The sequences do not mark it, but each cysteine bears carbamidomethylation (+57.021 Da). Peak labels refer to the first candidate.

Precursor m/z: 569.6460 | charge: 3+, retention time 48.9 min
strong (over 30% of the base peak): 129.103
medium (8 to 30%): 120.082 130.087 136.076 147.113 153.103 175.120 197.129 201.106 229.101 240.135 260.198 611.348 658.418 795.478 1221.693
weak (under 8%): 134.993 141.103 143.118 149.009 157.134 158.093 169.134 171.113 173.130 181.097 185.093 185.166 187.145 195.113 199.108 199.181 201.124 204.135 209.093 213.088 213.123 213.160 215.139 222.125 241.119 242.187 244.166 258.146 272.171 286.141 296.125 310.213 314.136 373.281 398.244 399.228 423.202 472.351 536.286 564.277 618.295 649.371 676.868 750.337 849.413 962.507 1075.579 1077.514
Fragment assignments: 147.11 y1 +K, 260.20 y2 +L, 373.28 y3 +L, 187.15 y3(2+), 472.35 y4 +V, 658.42 y6 +GE, 795.48 y7 +H, 398.24 y7(2+), 1221.69 y11, 611.35 y11(2+), 676.87 y12(2+) +M, 258.15 b2 +KE, 618.30 b11(2+), 129.10 y1-H2O, 130.09 y1-NH3, 242.19 y2-H2O, 240.14 b2-H2O, 241.12 b2-NH3, 286.14 internal-GEV, 296.13 internal-PDT-H2O, 314.14 internal-PDT, 399.23 internal-GEVL, 423.20 internal-HGEV, 564.28 internal-PDTLH
Proposed peptide: KEPMPDTLHGEVLLK [high, 99%]
Theoretical neutral mass: 1705.9073 Da
Intensity explained: 55%

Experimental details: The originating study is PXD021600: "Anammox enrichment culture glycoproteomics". Organisms in this study: Candidatus Kuenenia stuttgartensis and Candidatus Brocadia sapporoensis. Conditions of this sample: material: enrichment culture biomass. The proteins had been digested by trypsin. MS2 spectra: HCD, acquired on Q Exactive.